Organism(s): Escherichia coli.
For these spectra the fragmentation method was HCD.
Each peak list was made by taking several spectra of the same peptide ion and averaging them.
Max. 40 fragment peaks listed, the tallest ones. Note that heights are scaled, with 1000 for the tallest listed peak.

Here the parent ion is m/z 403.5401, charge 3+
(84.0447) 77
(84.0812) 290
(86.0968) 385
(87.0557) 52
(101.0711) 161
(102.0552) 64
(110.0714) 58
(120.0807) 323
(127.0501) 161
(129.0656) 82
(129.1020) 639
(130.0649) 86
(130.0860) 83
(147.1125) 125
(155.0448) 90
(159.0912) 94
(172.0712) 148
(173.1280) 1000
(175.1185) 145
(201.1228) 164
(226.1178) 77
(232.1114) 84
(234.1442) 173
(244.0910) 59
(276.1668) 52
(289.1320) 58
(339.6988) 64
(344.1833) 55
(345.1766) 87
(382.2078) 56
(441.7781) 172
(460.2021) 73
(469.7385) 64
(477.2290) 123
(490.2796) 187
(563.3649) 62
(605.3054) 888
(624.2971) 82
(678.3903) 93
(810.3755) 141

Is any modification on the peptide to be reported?
No reportable modification.

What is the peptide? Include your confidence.
GNVKWFNESK, probability 99%

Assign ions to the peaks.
[(84.0447, "E-H2O immonium"), (84.0812, "K-NH3 immonium"), (87.0557, "N immonium"), (102.0552, "E immonium"), (120.0807, "F immonium"), (129.1020, "y1-H2O"), (130.0860, "y1-NH3"), (147.1125, "y1"), (155.0448, "b2-NH3"), (159.0912, "W immonium"), (172.0712, "b2"), (234.1442, "y2"), (345.1766, "y3-H2O"), (382.2078, "b4-NH3"), (460.2021, "y4-NH3"), (469.7385, "y7²⁺"), (477.2290, "y4"), (624.2971, "y5"), (810.3755, "y6")]